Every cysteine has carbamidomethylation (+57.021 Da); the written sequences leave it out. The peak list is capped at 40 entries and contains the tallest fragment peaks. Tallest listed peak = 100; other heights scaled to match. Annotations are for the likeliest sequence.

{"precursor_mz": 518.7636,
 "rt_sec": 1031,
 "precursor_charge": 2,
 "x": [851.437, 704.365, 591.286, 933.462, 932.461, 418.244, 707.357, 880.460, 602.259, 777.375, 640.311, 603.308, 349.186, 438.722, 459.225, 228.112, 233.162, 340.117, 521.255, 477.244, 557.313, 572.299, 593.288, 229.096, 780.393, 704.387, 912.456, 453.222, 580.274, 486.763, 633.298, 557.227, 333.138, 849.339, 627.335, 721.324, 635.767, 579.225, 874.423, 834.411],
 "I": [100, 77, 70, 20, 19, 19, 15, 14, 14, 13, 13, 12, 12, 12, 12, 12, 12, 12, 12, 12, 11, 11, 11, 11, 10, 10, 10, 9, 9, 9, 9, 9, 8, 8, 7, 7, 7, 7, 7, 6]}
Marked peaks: y3 +SSR = 349.186; y4 +Q = 477.244; y5 +N = 591.286; y6 +I = 704.365; y7 +F = 851.437; y4-H2O = 459.225; y7-NH3 = 834.411; y8-NH3²⁺ = 453.222
First choice: NAFINQSSR
Reliability: 99%
Modifications: none
Share of listed intensity explained: 45%
Bond coverage: 5 of 8
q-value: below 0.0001
Source protein: histidine kinase (SAMN05444388_12012, A0A1M5VUL0)
Organism: Flavobacterium johnsoniae
Residues the ladder does not order: N1-A2, S7-R9

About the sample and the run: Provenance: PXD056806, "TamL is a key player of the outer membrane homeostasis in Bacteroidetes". Material from Flavobacterium johnsoniae was analysed. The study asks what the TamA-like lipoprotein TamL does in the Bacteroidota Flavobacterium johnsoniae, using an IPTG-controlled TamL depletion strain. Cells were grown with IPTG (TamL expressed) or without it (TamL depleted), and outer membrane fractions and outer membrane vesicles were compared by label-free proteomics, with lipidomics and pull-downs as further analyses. Conditions of this sample: medium: CYE medium. Digestion was done with trypsin. Instrument used: timsTOF Pro.